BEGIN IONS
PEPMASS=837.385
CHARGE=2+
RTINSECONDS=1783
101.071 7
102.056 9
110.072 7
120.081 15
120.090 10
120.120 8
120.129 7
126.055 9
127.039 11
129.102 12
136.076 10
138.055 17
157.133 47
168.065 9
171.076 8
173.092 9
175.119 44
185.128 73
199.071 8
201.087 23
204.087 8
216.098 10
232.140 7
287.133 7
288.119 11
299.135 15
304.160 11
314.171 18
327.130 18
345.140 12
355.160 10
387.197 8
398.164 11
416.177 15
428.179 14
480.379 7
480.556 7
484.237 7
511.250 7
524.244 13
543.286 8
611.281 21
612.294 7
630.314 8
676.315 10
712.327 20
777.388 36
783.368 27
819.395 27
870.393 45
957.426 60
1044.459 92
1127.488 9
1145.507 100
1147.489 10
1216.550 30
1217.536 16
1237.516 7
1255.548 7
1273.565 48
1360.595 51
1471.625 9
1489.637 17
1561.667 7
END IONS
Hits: {"IAESGATSSSATSGYER": "very high, 99%"}
Mods: none; Elemental formula: C67H108N20O30; Theoretical neutral mass: 1672.7540 Da; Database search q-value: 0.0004; Organism: Drosophila melanogaster; Cleavage: one end was not made by the enzyme; Order not fixed by the main ion series: I1-A2, G14-Y15
Identified fragments: y1 at 175.12, y2 at 304.16, y4 at 524.24, y5 at 611.28, y6 at 712.33, y7 at 783.37, y8 at 870.39, y9 at 957.43, y10 at 1044.46, y11 at 1145.51, y12 at 1216.55, y13 at 1273.57, y14 at 1360.60, y15 at 1489.64, b2 at 185.13, b3 at 314.17, b7 at 630.31, y2-NH3 at 287.13, y11-H2O at 1127.49, y13-H2O at 1255.55, y15-H2O at 1471.63, b6-H2O at 511.25, b7-H2O at 612.29, a2 at 157.13, internal AT at 173.09, internal AE at 201.09, internal SGA at 216.10, internal AES at 288.12, internal AESG at 345.14, immonium E at 102.06, immonium Y at 136.08

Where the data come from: Sample source (organism): Drosophila melanogaster. Digestion: trypsin. Instrument = Q Exactive; fragmentation = HCD.